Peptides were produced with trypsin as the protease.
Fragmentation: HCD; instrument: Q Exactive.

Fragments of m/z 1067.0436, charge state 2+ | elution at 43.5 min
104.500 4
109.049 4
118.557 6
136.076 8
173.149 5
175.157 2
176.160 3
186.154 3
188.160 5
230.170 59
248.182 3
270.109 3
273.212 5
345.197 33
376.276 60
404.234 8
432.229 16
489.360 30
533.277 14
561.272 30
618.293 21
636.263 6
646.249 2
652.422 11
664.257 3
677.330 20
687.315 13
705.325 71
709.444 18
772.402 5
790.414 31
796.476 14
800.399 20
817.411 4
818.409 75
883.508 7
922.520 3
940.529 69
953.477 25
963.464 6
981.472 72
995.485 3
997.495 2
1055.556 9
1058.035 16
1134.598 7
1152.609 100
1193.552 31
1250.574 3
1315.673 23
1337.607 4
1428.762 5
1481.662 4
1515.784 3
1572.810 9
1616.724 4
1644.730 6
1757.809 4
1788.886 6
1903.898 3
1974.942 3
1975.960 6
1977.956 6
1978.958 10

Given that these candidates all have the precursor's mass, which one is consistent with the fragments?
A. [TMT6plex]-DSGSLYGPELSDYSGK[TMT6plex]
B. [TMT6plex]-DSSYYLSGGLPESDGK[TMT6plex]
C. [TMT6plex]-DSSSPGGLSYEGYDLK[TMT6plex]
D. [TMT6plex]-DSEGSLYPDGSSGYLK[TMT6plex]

Answer: D

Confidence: 99%
Peaks accounted for: 136.076 imm Y | 230.170 intact tag | 270.109 internal PDG | 345.197 b1 | 376.276 y1 | 404.234 a2 | 432.229 b2 | 489.360 y2 | 533.277 a3 | 561.272 b3 | 618.293 b4 | 652.422 y3 | 677.330 a5 | 687.315 b5-18 | 705.325 b5 | 709.444 y4 | 790.414 a6 | 796.476 y5 | 800.399 b6-18 | 818.409 b6 | 883.508 y6 | 922.520 y7-18 | 940.529 y7 | 953.477 a7 | 963.464 b7-18 | 981.472 b7 | 1055.556 y8 | 1058.035 parent-18^2+ | 1134.598 y9-18 | 1152.609 y9 | 1193.552 b9 | 1250.574 b10 | 1315.673 y10 | 1337.607 b11 | 1428.762 y11 | 1481.662 b13 | 1515.784 y12 | 1572.810 y13 | 1616.724 a14 | 1644.730 b14 | 1757.809 b15 | 1788.886 y15